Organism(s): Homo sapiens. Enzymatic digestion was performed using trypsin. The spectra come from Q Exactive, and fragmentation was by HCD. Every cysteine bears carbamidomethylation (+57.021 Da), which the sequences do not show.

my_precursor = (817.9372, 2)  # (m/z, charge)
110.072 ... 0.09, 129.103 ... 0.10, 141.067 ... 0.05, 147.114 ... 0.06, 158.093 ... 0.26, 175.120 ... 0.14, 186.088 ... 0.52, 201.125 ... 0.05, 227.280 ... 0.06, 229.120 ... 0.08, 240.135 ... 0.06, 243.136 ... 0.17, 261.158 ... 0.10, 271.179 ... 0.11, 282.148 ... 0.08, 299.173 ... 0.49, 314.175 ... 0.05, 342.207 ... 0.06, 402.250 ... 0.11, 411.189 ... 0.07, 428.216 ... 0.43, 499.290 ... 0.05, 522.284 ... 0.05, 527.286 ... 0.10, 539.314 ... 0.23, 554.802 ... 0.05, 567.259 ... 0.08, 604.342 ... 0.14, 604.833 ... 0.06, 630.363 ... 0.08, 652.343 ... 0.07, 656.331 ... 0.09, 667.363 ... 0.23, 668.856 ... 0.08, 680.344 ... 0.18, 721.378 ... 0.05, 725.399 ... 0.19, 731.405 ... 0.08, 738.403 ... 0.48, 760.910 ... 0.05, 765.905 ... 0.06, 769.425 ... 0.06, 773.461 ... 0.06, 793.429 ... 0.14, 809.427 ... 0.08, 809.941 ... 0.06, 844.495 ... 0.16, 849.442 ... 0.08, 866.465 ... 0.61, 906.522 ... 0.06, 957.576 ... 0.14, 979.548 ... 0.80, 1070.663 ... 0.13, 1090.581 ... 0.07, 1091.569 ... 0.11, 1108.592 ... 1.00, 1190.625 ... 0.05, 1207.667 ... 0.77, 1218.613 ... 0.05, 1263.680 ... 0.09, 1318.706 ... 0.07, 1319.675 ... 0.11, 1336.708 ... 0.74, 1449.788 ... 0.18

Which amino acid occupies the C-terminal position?
Residue: arginine (R).

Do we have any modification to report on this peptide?
No.

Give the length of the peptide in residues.
A total of 14 residues.

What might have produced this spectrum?
NALEVELQAQHNLR
Probability: 99%

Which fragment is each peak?
m/z 110.072: imm H
m/z 158.093: a2
m/z 175.120: y1
m/z 186.088: b2
m/z 201.125: int. EV-CO
m/z 229.120: int. EV
m/z 243.136: int. LE
m/z 271.179: a3
m/z 282.148: b3-NH3
m/z 299.173: b3
m/z 314.175: int. ALE
m/z 342.207: int. LEV
m/z 402.250: y3
m/z 411.189: b4-NH3
m/z 428.216: b4
m/z 499.290: a5
m/z 522.284: y4-NH3
m/z 527.286: b5
m/z 539.314: y4
m/z 554.802: y9^2
m/z 656.331: b6
m/z 667.363: y5
m/z 668.856: y11^2
m/z 721.378: y6-NH3
m/z 725.399: y12^2
m/z 738.403: y6
m/z 760.910: y13^2
m/z 809.427: precursor-NH3^2
m/z 849.442: y7-NH3
m/z 866.465: y7
m/z 979.548: y8
m/z 1090.581: y9-H2O
m/z 1091.569: y9-NH3
m/z 1108.592: y9
m/z 1190.625: y10-NH3
m/z 1207.667: y10
m/z 1318.706: y11-H2O
m/z 1319.675: y11-NH3
m/z 1336.708: y11
m/z 1449.788: y12

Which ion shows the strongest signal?
The peak at m/z 1108.592 is the ion y9, which here means the last 9 residues (ELQAQHNLR), charge 1+.